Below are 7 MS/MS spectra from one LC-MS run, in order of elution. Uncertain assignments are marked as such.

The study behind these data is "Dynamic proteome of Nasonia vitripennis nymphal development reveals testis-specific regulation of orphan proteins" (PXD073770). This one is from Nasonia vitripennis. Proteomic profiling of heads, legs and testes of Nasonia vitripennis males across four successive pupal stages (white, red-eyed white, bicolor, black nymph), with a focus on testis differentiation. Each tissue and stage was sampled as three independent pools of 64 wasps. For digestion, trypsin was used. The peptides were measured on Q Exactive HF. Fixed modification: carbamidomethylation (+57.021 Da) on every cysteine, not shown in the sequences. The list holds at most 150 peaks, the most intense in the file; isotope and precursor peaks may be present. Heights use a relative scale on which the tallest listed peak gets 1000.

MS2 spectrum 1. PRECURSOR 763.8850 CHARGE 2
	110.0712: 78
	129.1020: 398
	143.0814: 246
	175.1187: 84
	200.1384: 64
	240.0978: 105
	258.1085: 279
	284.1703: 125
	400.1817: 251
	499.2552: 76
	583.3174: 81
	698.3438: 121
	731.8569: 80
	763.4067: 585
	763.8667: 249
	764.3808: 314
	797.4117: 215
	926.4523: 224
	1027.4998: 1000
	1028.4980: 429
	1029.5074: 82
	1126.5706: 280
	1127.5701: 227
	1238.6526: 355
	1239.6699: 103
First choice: AAEQVTEVDEGLHK picked at isotope +1 (prob. 99%)
Mods: none
Bonds covered: 8 of 13
Stretches of unproven order: E3-Q4, E10-L12, H13-K14
Explained peaks: 284.1703 y2 +HK; 583.3174 y5 +EGL; 698.3438 y6 +D; 797.4117 y7 +V; 926.4523 y8 +E; 1027.4998 y9 +T; 1126.5706 y10 +V; 143.0814 b2 +AA; 400.1817 b4 +EQ; 129.1020 y1-18; 240.0978 EQ-18 internal; 258.1085 EQ internal; 110.0712 immonium H; 1028.4980 y9 iso1; 1029.5074 y9 iso2; 1127.5701 y10 iso1

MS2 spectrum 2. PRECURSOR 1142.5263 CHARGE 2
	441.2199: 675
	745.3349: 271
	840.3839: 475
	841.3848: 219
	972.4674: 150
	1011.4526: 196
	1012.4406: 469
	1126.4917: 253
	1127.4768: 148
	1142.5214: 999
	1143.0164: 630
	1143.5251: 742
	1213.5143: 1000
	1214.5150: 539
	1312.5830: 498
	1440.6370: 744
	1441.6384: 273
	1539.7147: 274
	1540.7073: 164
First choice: IAETDSQVQVSNGN[Deamidated]GNIDHER (prob. 80%); or IAETDSQVQVSN[Deamidated]GNGNIDHER (prob. 5%)
Explained peaks for the leading candidate: 441.2199 y3 +HER; 840.3839 y7; 1012.4406 y9 +GN[Deamidated]; 1126.4917 y10 +N; 1213.5143 y11 +S; 1312.5830 y12 +V; 1440.6370 y13 +Q; 1539.7147 y14 +V; 745.3349 b7; 972.4674 b9 +VQ; 1142.5214 precursor^2; 841.3848 y7 iso1; 1143.0164 precursor^2 iso1; 1143.5251 precursor^2 iso2; 1214.5150 y11 iso1; 1441.6384 y13 iso1; 1540.7073 y14 iso1

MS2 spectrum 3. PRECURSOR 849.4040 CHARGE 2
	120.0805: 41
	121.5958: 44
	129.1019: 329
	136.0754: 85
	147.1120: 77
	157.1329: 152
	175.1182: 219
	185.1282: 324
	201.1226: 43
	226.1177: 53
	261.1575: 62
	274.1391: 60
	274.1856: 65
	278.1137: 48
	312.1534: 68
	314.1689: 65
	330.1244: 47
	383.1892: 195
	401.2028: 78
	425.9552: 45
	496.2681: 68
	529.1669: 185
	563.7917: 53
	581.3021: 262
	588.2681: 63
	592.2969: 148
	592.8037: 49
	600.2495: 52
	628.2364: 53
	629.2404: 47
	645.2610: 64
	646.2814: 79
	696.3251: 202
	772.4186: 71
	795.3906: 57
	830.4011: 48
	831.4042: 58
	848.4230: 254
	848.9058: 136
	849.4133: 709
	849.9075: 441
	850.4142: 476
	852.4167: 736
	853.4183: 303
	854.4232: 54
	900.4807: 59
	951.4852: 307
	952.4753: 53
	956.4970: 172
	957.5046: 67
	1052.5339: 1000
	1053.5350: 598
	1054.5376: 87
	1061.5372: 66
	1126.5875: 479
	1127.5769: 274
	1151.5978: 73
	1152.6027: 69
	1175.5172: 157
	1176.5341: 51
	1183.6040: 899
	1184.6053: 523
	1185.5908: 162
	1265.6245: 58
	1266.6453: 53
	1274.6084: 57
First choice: MGENNVTVGVDGSVYR picked at isotope +1 (prob. 99%)
Mods: none
Bonds covered: 9 of 15
Stretches of unproven order: M1-N4, G12-Y15
Explained peaks: 175.1182 y1 +R; 581.3021 y5; 696.3251 y6 +D; 795.3906 y7 +V; 852.4167 y8 +G; 951.4852 y9 +V; 1052.5339 y10 +T; 1151.5978 y11 +V; 1265.6245 y12 +N; 645.2610 b6; 529.1669 b5-17; 628.2364 b6-17; 201.1226 VT internal; 136.0754 immonium Y; 629.2404 b6-17 iso1; 853.4183 y8 iso1; 854.4232 y8 iso2; 1053.5350 y10 iso1; 1054.5376 y10 iso2; 1152.6027 y11 iso1

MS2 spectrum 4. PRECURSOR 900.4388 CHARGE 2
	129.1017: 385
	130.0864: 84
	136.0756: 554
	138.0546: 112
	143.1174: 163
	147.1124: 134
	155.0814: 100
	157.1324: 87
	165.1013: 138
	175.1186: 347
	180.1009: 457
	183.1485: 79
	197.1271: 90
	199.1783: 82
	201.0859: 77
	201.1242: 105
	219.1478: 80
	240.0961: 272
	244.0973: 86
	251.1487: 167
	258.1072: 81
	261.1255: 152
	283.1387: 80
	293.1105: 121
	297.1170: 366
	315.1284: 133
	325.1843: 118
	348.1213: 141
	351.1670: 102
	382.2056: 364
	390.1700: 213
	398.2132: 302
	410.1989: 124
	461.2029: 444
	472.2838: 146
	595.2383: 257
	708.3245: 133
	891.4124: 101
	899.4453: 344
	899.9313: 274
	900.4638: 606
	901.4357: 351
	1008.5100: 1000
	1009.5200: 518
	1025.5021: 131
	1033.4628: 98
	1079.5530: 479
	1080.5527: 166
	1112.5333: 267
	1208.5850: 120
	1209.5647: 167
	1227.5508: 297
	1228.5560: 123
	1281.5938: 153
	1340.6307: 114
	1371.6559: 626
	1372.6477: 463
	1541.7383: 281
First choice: EQGIYEAPEYFPSIR picked at isotope +1 (prob. 99%)
Mods: none
Bonds covered: 8 of 14
Stretches of unproven order: E1-Q2, P8-F11, P12-I14
Explained peaks: 175.1186 y1 +R; 472.2838 y4 +PSI; 1008.5100 y8; 1079.5530 y9 +A; 1208.5850 y10 +E; 1371.6559 y11 +Y; 1541.7383 y13 +GI; 258.1072 b2 +EQ; 315.1284 b3 +G; 240.0961 b2-18; 297.1170 b3-18; 410.1989 b4-18; 891.4124 precursor-17^2; 899.9313 precursor^2; 201.0859 EA internal; 201.1242 SI internal; 293.1105 YE internal; 461.2029 YEAP internal; 136.0756 immonium Y; 1009.5200 y8 iso1; 1080.5527 y9 iso1; 1372.6477 y11 iso1

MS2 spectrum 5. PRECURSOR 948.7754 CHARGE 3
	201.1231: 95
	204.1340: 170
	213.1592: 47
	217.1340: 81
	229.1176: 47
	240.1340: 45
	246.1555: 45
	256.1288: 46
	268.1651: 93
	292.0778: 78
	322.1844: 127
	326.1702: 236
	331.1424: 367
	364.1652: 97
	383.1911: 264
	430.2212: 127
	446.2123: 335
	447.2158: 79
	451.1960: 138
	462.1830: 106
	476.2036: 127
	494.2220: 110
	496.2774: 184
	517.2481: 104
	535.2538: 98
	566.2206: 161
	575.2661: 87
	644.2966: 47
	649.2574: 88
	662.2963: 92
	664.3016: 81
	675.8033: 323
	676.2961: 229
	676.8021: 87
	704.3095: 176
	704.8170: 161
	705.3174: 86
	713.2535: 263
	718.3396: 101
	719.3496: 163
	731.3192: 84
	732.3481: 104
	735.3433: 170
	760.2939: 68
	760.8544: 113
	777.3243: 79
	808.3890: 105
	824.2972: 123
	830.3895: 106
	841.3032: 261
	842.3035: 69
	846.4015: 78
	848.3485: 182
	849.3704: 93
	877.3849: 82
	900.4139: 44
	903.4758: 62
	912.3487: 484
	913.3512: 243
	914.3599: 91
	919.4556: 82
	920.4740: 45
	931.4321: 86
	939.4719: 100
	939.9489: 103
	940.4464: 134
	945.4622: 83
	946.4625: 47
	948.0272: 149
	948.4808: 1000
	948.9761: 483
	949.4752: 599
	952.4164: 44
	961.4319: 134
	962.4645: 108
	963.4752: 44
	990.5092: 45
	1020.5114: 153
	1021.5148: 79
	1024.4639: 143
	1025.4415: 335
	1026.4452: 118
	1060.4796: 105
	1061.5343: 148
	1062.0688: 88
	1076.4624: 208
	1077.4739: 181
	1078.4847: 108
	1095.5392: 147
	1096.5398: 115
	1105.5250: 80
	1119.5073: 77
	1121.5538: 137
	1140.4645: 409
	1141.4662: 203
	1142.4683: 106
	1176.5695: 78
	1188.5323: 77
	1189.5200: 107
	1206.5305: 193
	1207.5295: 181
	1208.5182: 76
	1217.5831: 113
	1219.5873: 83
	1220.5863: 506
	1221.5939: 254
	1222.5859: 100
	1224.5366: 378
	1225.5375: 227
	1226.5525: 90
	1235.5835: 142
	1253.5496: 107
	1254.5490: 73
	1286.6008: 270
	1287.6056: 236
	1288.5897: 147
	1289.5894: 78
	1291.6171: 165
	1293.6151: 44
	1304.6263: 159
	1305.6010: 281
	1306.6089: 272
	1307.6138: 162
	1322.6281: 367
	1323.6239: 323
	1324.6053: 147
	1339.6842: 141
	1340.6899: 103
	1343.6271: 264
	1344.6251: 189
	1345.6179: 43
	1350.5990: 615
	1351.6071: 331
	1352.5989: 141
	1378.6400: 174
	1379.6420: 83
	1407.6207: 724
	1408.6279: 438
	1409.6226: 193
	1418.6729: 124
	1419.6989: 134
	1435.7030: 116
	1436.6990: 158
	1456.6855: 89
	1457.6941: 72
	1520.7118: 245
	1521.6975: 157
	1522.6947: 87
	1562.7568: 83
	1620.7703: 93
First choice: TTAGYSLNTDAEVIGPLDLAQM[Oxidation]DSCGK picked at isotope +1 (prob. 99%)
Mods: oxidation on M22
Bonds covered: 17 of 26
Stretches of unproven order: T1-Y5, S6-N8, T9-D10, A11-E12, G26-K27
Explained peaks: 204.1340 y2 +GK; 364.1652 y3 +C; 451.1960 y4 +S; 566.2206 y5 +D; 713.2535 y6 +M[Oxidation]; 841.3032 y7 +Q; 912.3487 y8 +A; 1025.4415 y9 +L; 1140.4645 y10 +D; 1253.5496 y11 +L; 1350.5990 y12 +P; 675.8033 y12^2; 1407.6207 y13 +G; 704.3095 y13^2; 1520.7118 y14 +I; 760.8544 y14^2; 494.2220 b5; 808.3890 b8 +SLN; 1024.4639 b10 +TD; 1224.5366 b12 +AE; 1436.6990 b14 +VI; 649.2574 y6-64; 824.2972 y7-17; 1076.4624 y10-64; 1286.6008 y12-64; 1343.6271 y13-64; 256.1288 b3-18; 476.2036 b5-18; 1206.5305 b12-18; 1305.6010 b13-18; 1418.6729 b14-18; 268.1651 IGP internal; 326.1702 PLD internal; 383.1911 GPLD internal; 704.8170 y13^2 iso1; 705.3174 y13^2 iso2; 842.3035 y7 iso1; 913.3512 y8 iso1; 914.3599 y8 iso2; 1026.4452 y9 iso1; 1077.4739 y10-64 iso1; 1078.4847 y10-64 iso2; 1141.4662 y10 iso1; 1142.4683 y10 iso2; 1207.5295 b12-18 iso1; 1225.5375 b12 iso1; 1254.5490 y11 iso1; 1287.6056 y12-64 iso1; 1306.6089 b13-18 iso1; 1307.6138 b13-18 iso2; 1344.6251 y13-64 iso1; 1345.6179 y13-64 iso2; 1351.6071 y12 iso1; 1352.5989 y12 iso2; 1408.6279 y13 iso1; 1409.6226 y13 iso2

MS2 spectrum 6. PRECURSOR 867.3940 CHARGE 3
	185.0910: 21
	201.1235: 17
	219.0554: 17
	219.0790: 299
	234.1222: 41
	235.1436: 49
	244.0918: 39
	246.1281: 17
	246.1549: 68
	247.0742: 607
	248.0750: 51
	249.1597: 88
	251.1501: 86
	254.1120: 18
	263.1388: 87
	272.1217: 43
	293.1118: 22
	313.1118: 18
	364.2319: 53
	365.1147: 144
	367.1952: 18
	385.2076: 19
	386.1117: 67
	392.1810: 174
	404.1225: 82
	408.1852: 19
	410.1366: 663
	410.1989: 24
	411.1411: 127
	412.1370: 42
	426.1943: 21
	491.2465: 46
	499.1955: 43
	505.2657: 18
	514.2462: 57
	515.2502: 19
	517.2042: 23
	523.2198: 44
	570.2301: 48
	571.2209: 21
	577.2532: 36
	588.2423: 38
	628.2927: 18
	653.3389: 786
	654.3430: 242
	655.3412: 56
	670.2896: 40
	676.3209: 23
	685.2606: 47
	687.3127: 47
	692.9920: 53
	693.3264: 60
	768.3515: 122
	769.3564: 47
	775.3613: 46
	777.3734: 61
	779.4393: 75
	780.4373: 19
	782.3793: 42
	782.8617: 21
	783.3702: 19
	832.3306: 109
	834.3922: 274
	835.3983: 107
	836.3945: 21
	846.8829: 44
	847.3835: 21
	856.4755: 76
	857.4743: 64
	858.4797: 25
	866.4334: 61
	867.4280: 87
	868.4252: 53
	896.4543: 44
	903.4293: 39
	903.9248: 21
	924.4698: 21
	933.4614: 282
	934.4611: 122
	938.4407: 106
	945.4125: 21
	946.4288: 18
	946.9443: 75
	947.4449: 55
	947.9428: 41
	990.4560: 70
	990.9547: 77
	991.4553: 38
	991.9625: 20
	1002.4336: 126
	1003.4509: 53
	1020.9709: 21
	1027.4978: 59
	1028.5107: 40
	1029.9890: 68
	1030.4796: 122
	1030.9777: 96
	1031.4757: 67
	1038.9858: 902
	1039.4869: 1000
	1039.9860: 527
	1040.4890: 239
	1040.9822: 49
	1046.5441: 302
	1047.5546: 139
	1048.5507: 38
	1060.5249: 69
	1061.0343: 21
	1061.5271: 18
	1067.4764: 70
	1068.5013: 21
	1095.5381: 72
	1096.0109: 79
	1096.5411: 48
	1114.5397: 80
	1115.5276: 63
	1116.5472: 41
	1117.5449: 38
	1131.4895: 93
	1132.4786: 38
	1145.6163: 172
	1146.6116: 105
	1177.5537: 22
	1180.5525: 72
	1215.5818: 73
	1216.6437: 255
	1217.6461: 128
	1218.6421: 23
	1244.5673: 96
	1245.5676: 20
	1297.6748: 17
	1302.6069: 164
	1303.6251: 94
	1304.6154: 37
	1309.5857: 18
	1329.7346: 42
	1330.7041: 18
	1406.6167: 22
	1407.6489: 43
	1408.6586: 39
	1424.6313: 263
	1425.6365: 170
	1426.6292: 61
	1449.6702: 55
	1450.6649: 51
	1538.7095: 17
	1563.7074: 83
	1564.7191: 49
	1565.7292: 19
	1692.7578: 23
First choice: DMYIPSSLENFSTSMKDPAFYR picked at isotope +1 (prob. 90%)
Mods: none
Bonds covered: 17 of 21
Stretches of unproven order: D1-M2, P18-F20, Y21-R22
Explained peaks: 653.3389 y5; 768.3515 y6 +D; 896.4543 y7 +K; 1027.4978 y8 +M; 514.2462 y8^2; 1114.5397 y9 +S; 1215.5818 y10 +T; 1302.6069 y11 +S; 1449.6702 y12 +F; 1563.7074 y13 +N; 1692.7578 y14 +E; 846.8829 y14^2; 903.4293 y15^2 +L; 946.9443 y16^2 +S; 990.4560 y17^2 +S; 1038.9858 y18^2 +P; 1095.5381 y19^2 +I; 247.0742 b2 +DM; 410.1366 b3 +Y; 523.2198 b4 +I; 1131.4895 b20^2; 938.4407 y16-17^2; 1029.9890 y18-18^2; 1030.4796 y18-17^2; 1132.4786 b10-18; 219.0790 a2; 185.0910 PS internal; 201.1235 SL internal; 244.0918 EN internal; 254.1120 PSS-18 internal; 272.1217 PSS internal; 385.2076 IPSS internal; 628.2927 PSSLEN internal; 248.0750 b2 iso1; 411.1411 b3 iso1; 654.3430 y5 iso1; 655.3412 y5 iso2; 769.3564 y6 iso1; 847.3835 y14^2 iso1; 903.9248 y15^2 iso1; 947.4449 y16^2 iso1; 947.9428 y16^2 iso2; 990.9547 y17^2 iso1; 991.4553 y17^2 iso2; 991.9625 y17^2 iso3; 1030.9777 y18-17^2 iso1; 1031.4757 y18-17^2 iso2; 1039.4869 y18^2 iso1; 1039.9860 y18^2 iso2; 1040.4890 y18^2 iso3; 1450.6649 y12 iso1; 1564.7191 y13 iso1; 1565.7292 y13 iso2

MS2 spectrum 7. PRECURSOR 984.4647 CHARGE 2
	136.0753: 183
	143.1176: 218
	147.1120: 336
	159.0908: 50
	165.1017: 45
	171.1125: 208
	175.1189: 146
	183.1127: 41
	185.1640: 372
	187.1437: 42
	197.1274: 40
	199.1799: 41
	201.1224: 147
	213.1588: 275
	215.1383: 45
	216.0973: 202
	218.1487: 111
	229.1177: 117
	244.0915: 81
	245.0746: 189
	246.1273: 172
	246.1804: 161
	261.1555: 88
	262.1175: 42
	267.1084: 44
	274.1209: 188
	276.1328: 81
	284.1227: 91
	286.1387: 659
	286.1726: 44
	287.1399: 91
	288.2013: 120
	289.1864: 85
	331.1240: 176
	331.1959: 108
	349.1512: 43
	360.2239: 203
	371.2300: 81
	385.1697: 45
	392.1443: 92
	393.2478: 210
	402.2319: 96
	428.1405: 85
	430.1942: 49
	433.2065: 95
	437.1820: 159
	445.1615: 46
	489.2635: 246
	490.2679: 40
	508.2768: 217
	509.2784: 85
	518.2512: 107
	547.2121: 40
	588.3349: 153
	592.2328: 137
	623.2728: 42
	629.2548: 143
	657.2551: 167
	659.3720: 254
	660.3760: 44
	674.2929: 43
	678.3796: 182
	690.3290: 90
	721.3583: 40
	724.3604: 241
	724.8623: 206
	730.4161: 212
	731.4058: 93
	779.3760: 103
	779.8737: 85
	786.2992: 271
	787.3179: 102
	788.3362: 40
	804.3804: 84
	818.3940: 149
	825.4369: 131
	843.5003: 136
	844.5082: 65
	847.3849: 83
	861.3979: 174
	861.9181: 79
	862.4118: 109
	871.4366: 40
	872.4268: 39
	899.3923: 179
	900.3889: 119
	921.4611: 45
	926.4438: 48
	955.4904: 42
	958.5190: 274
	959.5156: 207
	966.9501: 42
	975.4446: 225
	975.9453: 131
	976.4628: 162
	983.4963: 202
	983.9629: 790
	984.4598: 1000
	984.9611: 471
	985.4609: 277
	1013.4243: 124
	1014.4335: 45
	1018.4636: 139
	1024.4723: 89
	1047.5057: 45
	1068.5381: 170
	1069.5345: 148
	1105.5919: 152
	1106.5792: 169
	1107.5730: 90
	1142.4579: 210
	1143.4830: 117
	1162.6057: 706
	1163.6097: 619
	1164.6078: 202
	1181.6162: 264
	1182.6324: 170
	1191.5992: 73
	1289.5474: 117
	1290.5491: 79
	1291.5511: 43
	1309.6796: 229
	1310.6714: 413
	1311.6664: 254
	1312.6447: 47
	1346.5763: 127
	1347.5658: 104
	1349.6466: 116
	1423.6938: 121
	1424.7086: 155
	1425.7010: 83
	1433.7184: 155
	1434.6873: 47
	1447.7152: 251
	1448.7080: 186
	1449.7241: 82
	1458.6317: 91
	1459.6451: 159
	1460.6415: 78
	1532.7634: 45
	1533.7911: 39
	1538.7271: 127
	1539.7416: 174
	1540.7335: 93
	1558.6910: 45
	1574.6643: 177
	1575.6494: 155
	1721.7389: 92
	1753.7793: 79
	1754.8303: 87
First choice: DEFQHELNEFGIDFVK picked at isotope +1 (prob. 99%)
Mods: none
Bonds covered: 15 of 15
Stretches of unproven order: none
Explained peaks: 147.1120 y1 +K; 246.1804 y2 +V; 393.2478 y3 +F; 508.2768 y4 +D; 678.3796 y6 +GI; 825.4369 y7 +F; 1068.5381 y9 +NE; 1181.6162 y10 +L; 1310.6714 y11 +E; 1447.7152 y12 +H; 724.3604 y12^2; 861.9181 y14^2 +FQ; 926.4438 y15^2 +E; 245.0746 b2 +DE; 392.1443 b3 +F; 657.2551 b5 +QH; 786.2992 b6 +E; 899.3923 b7 +L; 1013.4243 b8 +N; 1142.4579 b9 +E; 1289.5474 b10 +F; 1346.5763 b11 +G; 1459.6451 b12 +I; 1574.6643 b13 +D; 1721.7389 b14 +F; 779.3760 y13-18^2; 975.4446 precursor-17^2; 983.9629 precursor^2; 286.1387 GID internal; 433.2065 FGID internal; 287.1399 GID internal iso1; 509.2784 y4 iso1; 724.8623 y12^2 iso1; 779.8737 y13-18^2 iso1; 900.3889 b7 iso1; 975.9453 precursor-17^2 iso1; 984.4598 precursor^2 iso1; 984.9611 precursor^2 iso2; 985.4609 precursor^2 iso3; 1014.4335 b8 iso1; 1069.5345 y9 iso1; 1290.5491 b10 iso1; 1291.5511 b10 iso2; 1311.6664 y11 iso1; 1448.7080 y12 iso1; 1460.6415 b12 iso1